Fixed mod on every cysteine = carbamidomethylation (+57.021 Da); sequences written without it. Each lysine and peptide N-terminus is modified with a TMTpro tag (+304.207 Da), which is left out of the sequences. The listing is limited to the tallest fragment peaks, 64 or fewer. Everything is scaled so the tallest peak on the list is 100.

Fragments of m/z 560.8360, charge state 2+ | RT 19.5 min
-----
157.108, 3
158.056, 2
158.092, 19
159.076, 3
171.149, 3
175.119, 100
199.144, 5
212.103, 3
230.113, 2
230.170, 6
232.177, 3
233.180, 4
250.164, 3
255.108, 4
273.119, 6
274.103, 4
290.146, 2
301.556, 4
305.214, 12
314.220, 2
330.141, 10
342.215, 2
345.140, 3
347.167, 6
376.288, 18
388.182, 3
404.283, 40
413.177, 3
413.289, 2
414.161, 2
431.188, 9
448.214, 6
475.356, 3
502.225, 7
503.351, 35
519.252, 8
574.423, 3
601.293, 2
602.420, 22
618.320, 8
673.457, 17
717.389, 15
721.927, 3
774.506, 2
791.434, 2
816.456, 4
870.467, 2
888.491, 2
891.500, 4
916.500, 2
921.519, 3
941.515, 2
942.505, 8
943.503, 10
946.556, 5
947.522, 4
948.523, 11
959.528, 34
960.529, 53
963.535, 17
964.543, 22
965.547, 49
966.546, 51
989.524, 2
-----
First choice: VVVAEGSR, fair, 65%
Observed mass: 1119.657 Da
Fragment matches: {"y1-H2O+": 157.108, "y1-NH3+": 158.092, "internal VV-CO": 171.149, "y1+": 175.119, "internal VV": 199.144, "internal EGS": 274.103, "intact tag": 305.214, "internal AEGS": 345.140, "a1+": 376.288, "b1+": 404.283, "y4-NH3+": 431.188, "y4+": 448.214, "a2+": 475.356, "y5-NH3+": 502.225, "b2+": 503.351, "y5+": 519.252, "a3+": 574.423, "y6-NH3+": 601.293, "b3+": 602.420, "y6+": 618.320, "b4+": 673.457, "y7+": 717.389, "b7+": 946.556}

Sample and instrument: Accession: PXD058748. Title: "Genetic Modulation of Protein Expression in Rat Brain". Origin (species): Rattus norvegicus. The sample: material: whole brain. Proteolysis: trypsin. Spectra were recorded on Orbitrap Fusion using HCD fragmentation.